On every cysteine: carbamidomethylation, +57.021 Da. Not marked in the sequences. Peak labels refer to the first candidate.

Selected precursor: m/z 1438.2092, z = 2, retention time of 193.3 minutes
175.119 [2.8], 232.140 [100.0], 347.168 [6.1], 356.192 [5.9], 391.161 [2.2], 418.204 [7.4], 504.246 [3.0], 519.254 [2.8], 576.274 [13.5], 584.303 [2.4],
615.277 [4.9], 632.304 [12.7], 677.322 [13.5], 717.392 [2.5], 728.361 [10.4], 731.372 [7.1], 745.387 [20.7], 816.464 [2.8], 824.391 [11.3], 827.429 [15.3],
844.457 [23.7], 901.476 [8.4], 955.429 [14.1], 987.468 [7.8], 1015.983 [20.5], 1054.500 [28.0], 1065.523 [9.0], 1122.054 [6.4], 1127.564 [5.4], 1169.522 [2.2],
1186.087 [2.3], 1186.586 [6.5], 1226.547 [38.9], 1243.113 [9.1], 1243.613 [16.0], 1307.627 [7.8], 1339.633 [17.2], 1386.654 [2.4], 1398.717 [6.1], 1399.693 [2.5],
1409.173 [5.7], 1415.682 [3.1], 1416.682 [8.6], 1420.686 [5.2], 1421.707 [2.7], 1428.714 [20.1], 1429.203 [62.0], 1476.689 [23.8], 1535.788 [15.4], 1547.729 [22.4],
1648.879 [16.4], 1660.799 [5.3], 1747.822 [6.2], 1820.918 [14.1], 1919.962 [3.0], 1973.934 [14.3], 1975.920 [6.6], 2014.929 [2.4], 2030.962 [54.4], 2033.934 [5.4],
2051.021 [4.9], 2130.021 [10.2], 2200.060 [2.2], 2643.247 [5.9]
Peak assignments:
y1 +R: 175.119
y2 +G: 232.140
y3 +D: 347.168
y4 +A: 418.204
y5 +T: 519.254
y6 +G: 576.274
y7 +T: 677.322
y8 +F: 824.391
y9 +M: 955.429
y10 +V: 1054.500
y11 +D: 1169.522
y12 +G: 1226.547
y13 +I: 1339.633
y14 +H: 1476.689
y15 +A: 1547.729
y16 +I: 1660.799
y17 +S: 1747.822
y19 +PE: 1973.934
y19²⁺: 987.468
y20 +G: 2030.962
y20²⁺: 1015.983
y21 +V: 2130.021
y21²⁺: 1065.523
y22²⁺ +L: 1122.054
y23²⁺ +Q: 1186.087
y24²⁺ +N: 1243.113
y25²⁺ +E: 1307.627
b4: 504.246
b5 +Q: 632.304
b6 +L: 745.387
b7 +V: 844.457
b8 +G: 901.476
b10 +PE: 1127.564
b13 +SIA: 1398.717
b14 +H: 1535.788
b15 +I: 1648.879
b17 +GD: 1820.918
b18 +V: 1919.962
b19 +M: 2051.021
b25: 2643.247
b5-NH3: 615.277
b6-NH3: 728.361
b7-NH3: 827.429
a6: 717.392
a7: 816.464
precursor-H2O²⁺: 1428.714
precursor-NH3²⁺: 1429.203
internal NQL: 356.192
internal FEN: 391.161
y23²⁺ iso1: 1186.586
y24²⁺ iso1: 1243.613
Leading candidate: LFENQLVGPESIAHIGDVMFTGTADGR selected as M+1
Probability correct: 90%
Close rivals: -
Intensity explained: 93%
Organism: Homo sapiens
Residues whose order the peaks leave open: L1-F2, P9-E10

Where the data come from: Origin (species): Homo sapiens. Sample conditions: material: cells; strain: 143B.TK- and its rho0 derivative (mixed); method: SILAC labelling, Q Exactive; silac mix: rho0 cells versus parental 143B.TK- cells. Peptides were generated by digestion with trypsin. Note that fragmentation was by HCD.